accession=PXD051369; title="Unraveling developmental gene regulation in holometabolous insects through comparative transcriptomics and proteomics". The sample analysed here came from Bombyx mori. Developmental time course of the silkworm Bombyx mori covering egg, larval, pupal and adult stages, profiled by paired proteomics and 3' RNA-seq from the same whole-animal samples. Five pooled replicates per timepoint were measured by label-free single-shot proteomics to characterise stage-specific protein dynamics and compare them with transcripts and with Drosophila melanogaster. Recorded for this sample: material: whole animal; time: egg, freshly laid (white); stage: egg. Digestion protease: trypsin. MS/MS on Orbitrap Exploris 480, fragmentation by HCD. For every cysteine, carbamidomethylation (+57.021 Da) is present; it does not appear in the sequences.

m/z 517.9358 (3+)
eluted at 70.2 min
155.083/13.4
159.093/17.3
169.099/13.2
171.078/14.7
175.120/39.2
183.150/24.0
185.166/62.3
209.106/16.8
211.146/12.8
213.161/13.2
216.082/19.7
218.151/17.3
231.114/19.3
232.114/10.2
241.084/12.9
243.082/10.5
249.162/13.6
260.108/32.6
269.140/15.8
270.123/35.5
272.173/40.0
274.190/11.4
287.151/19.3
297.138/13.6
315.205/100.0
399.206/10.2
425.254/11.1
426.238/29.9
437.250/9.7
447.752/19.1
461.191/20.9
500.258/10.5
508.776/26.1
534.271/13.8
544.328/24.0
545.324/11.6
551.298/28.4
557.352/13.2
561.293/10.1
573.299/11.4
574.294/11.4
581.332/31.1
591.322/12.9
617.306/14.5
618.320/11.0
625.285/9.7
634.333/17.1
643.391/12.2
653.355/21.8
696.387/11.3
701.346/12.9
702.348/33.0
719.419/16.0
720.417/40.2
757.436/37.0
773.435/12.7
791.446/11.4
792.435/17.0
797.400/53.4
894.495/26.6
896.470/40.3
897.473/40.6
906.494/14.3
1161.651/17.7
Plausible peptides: {"VCMPGIHNVAIQGR": "99%"}
PTMs: only the fixed ones
Precursor error: +2.9 ppm
Cleavages seen: 7 of 13
Precursor neutral mass: 1550.786 Da
Peaks accounted for:
175.12: y1
232.11: a2
260.11: b2
447.75: y8++
544.33: y5
581.33: y11++
643.39: y6
757.44: y7
894.50: y8
1161.65: y11